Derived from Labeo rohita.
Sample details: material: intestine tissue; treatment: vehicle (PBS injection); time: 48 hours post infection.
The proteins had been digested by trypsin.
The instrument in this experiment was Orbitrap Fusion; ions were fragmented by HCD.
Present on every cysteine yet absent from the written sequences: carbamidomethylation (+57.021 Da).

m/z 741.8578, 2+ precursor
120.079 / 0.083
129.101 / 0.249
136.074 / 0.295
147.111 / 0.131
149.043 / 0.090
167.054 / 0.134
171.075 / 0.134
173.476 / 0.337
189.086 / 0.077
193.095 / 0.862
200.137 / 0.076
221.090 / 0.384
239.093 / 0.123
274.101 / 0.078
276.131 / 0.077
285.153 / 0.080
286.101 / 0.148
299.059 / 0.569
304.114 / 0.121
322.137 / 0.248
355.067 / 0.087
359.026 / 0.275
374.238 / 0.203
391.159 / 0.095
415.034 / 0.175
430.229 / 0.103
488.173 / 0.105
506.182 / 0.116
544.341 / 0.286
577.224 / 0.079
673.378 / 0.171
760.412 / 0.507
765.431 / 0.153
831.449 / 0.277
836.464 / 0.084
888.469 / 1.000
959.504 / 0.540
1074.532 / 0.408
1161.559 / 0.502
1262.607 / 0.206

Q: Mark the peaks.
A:
  147.111 y1
  374.238 y3
  544.341 y5
  673.378 y6
  760.412 y7
  831.449 y8
  888.469 y9
  959.504 y10
  1074.532 y11
  1161.559 y12
  1262.607 y13
  221.090 b2
  322.137 b3
  129.101 y1-H2O
  391.159 b4-H2O
  506.182 b5-H2O
  577.224 b6-H2O
  193.095 a2
  171.075 internal TS-H2O
  189.086 internal TS
  274.101 internal SDA
  285.153 internal GLN
  136.074 imm(Y)

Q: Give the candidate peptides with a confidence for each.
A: GYTSDAGASEGLNLK (secure)

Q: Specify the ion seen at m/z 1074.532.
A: Ion y11 is the peak at m/z 1074.532: the last 11 residues (DAGASEGLNLK), charge 1+.